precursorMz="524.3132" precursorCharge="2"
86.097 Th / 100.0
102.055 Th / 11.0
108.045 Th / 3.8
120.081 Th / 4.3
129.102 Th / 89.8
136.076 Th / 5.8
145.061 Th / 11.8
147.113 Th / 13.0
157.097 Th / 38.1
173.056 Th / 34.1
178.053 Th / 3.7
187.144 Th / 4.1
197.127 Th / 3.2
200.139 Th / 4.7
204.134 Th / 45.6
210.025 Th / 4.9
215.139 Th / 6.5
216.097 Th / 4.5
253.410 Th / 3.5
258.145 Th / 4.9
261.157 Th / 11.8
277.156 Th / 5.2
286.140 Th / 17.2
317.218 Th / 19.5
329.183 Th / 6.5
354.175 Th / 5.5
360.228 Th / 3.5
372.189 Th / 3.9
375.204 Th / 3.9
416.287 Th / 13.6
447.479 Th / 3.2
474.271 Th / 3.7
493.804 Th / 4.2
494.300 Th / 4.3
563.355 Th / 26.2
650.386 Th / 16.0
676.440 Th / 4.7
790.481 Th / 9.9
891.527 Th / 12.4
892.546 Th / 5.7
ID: [+43.0058]-LTNIFVIGK, 0.90
Theoretical neutral mass: 1046.6124 Da
Precursor error: -0.6 ppm
Explained intensity: 71%
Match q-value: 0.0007
Protein: 40S ribosomal protein S4 (NEMVEDRAFT_v1g173646, A7SRV8)
Location: 222-230
Species: Nematostella vectensis
Explained peaks: 86.10 immonium L/I | 120.08 immonium F | 129.10 a1 | 147.11 y1 | 157.10 b1 | 204.13 y2 | 216.10 internal TN | 258.15 b2 | 317.22 y3 | 329.18 internal TNI | 354.18 b3-H2O | 360.23 internal IFV | 372.19 b3 | 375.20 internal NIF | 416.29 y4 | 474.27 internal NIFV | 563.36 y5 | 676.44 y6 | 790.48 y7 | 891.53 y8

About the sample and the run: Taxonomy: Nematostella vectensis. The sample was digested using trypsin. Acquisition instrument: Q Exactive. These are deconvoluted peaks, so an ion of higher charge, the precursor included, can appear at its 1+ m/z.